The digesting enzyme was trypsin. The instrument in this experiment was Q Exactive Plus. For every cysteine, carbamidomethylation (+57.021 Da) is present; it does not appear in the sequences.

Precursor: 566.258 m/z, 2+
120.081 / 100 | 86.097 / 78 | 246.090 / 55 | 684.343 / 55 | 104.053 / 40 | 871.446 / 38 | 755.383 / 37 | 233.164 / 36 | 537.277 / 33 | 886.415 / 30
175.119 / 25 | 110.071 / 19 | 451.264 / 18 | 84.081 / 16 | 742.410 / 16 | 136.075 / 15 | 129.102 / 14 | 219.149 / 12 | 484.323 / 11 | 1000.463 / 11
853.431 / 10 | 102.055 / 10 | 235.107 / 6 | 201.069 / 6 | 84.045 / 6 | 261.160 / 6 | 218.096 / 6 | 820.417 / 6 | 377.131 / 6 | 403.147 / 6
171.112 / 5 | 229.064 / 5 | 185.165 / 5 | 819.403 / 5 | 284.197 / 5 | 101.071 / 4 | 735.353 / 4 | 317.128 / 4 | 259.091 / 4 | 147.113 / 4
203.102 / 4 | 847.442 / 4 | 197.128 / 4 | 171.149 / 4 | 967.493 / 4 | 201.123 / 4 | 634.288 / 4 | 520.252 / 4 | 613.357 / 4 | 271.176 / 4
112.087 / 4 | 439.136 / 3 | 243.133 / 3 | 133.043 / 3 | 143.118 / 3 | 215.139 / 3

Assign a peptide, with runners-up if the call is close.
1) MNMAFGGTFR 99%

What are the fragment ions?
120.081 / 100 [Imm-F] | 86.097 / 78 [?] | 246.090 / 55 [b2] | 684.343 / 55 [y6] | 104.053 / 40 [Imm-M] | 871.446 / 38 [?] | 755.383 / 37 [y7] | 233.164 / 36 [?] | 537.277 / 33 [y5] | 886.415 / 30 [y8]
175.119 / 25 [y1] | 110.071 / 19 [?] | 451.264 / 18 [?] | 84.081 / 16 [?] | 742.410 / 16 [?] | 136.075 / 15 [?] | 129.102 / 14 [?] | 219.149 / 12 [?] | 484.323 / 11 [?] | 1000.463 / 11 [y9]
853.431 / 10 [?] | 102.055 / 10 [?] | 235.107 / 6 [?] | 201.069 / 6 [?] | 84.045 / 6 [?] | 261.160 / 6 [?] | 218.096 / 6 [a2] | 820.417 / 6 [?] | 377.131 / 6 [b3] | 403.147 / 6 [?]
171.112 / 5 [?] | 229.064 / 5 [b2-NH3] | 185.165 / 5 [?] | 819.403 / 5 [?] | 284.197 / 5 [?] | 101.071 / 4 [?] | 735.353 / 4 [?] | 317.128 / 4 [int NMA] | 259.091 / 4 [?] | 147.113 / 4 [?]
203.102 / 4 [?] | 847.442 / 4 [?] | 197.128 / 4 [?] | 171.149 / 4 [?] | 967.493 / 4 [?] | 201.123 / 4 [?] | 634.288 / 4 [?] | 520.252 / 4 [y5-NH3] | 613.357 / 4 [?] | 271.176 / 4 [?]
112.087 / 4 [Imm-R-NH3] | 439.136 / 3 [?] | 243.133 / 3 [?] | 133.043 / 3 [?] | 143.118 / 3 [?] | 215.139 / 3 [?]

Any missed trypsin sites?
There are none.

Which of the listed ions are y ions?
y1, y5, y6, y7, y8 and y9.

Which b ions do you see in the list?
b2 and b3.

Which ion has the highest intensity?
m/z 120.081 is due to Imm-F, that is, the immonium ion of phenylalanine.